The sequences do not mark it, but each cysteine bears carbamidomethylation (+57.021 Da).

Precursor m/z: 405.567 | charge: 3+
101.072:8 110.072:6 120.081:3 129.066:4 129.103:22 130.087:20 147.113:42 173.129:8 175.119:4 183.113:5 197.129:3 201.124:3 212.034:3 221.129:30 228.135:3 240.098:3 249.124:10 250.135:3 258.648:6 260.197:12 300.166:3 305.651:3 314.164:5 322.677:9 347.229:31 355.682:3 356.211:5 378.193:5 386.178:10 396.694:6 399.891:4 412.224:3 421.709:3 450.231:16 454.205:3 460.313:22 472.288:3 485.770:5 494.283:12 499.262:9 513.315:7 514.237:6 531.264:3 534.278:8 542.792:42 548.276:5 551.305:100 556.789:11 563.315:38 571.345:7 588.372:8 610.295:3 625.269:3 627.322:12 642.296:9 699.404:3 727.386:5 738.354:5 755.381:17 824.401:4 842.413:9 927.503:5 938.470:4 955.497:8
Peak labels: 147.113 y1 +K, 260.197 y2 +I, 347.229 y3 +S, 460.313 y4 +I, 588.372 y5 +Q, 494.283 y8(2+) +RDQ, 551.305 y9(2+) +N, 228.135 b2 +LN, 499.262 b4 +RD, 250.135 b4(2+), 627.322 b5 +Q, 314.164 b5(2+), 755.381 b6 +Q, 378.193 b6(2+), 955.497 b8 +IS, 129.103 y1-H2O, 130.087 y1-NH3, 571.345 y5-NH3, 699.404 y6-NH3, 485.770 y8-NH3(2+), 542.792 y9-NH3(2+), 610.295 b5-NH3, 305.651 b5-NH3(2+), 738.354 b6-NH3, 938.470 b8-NH3, 727.386 a6, 927.503 a8, 399.891 precursor-NH3(3+), 173.129 internal-IS-CO, 183.113 internal-IS-H2O, 201.124 internal-IS, 386.178 internal-NRD, 514.237 internal-NRDQ, 101.072 immonium Q
Best hit: LNRDQQISIK
Posterior probability: 99%
Theoretical neutral mass: 1213.6779 Da; Bond coverage: 8 of 9; Neutral mass: 1213.679 Da; Residues whose order the peaks leave open: R3-D4

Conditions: The biological material was derived from Homo sapiens. Experimental condition: strain: U2OS; material: cells; method: Q Exactive HF; fraction: F4. Protein digestion was performed with trypsin. The peptide ions were fragmented by HCD.